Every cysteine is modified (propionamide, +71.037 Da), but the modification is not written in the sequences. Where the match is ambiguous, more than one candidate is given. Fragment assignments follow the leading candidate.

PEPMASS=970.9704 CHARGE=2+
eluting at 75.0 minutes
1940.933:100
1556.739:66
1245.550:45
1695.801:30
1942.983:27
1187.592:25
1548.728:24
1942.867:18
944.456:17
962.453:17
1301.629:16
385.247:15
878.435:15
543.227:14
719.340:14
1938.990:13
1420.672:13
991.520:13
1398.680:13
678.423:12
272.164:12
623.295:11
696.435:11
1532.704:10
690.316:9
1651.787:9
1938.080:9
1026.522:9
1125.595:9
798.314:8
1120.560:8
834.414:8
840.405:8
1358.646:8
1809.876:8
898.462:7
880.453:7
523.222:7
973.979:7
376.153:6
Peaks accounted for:
| m/z | ion |
|---|---|
| 1187.592 | y11+ |
| 1301.629 | y12+ +N |
| 1651.787 | b15+ |
| 944.456 | y9-NH3+ |
| 523.222 | b4-H2O+ |
| 962.453 | parent-NH3++ |
| 1940.933 | parent+ |
Proposed peptide: EYFTVNPESGDLLVSDR [60%] / none of these [40%]
Observed mass: 1939.926 Da

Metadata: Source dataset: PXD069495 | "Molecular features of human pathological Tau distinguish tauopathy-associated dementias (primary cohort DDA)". The sample was prepared from Homo sapiens. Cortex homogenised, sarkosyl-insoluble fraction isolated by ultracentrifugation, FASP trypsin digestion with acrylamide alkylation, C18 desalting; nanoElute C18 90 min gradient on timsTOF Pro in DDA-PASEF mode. The protein sample was treated with trypsin for digestion. Mass spectrometer: timsTOF Pro.